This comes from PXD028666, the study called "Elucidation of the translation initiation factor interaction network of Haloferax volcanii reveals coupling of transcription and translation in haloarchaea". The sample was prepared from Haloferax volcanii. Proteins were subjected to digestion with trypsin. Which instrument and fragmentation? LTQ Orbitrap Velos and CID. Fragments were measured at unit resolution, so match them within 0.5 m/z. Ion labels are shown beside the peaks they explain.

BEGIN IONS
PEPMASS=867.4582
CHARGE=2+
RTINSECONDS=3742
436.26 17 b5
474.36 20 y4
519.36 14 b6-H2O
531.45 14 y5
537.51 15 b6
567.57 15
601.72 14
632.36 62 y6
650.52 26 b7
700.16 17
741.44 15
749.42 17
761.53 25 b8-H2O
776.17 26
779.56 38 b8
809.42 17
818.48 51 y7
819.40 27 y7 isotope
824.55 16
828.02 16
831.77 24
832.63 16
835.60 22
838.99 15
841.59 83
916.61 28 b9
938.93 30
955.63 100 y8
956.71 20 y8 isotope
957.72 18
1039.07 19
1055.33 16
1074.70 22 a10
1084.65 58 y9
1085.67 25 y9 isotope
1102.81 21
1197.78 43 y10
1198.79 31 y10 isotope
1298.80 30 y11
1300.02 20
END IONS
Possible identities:
1) ALGGHTLEHWTGTVVR - 99%
Error: +0.5 ppm
Explained intensity: 60%
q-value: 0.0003
Protein match: DNA repair and recombination protein RadB (radB, A0A6C0UUY7)
Position in protein: 175-190
Organism: Haloferax volcanii
Precursor neutral mass: 1732.902 Da
Order not shown by the fragments: A1-H5, T13-R16